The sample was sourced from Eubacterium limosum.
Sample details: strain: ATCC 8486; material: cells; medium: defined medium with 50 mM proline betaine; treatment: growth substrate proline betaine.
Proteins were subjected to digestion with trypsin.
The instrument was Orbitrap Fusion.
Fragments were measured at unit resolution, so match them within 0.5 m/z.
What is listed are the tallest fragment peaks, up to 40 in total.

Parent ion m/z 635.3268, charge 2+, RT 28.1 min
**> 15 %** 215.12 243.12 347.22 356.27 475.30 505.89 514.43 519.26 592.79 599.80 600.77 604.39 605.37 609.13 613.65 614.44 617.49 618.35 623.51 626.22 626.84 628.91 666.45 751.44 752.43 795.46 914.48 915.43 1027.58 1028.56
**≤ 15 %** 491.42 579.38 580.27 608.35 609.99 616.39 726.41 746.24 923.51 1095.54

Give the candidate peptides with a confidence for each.
#1 IEIYFEQTAR [99%]

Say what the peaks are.
215.12 a2, 243.12 b2, 347.22 y3, 356.27 b3, 475.30 y4, 491.42 a4, 514.43 y8^2, 519.26 b4, 604.39 y5, 626.22 precursor-18^2, 666.45 b5, 751.44 y6, 752.43 y6 13C, 795.46 b6, 914.48 y7, 915.43 y7 13C, 923.51 b7, 1027.58 y8, 1028.56 y8 13C, 1095.54 b9

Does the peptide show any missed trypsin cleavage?
No missed sites.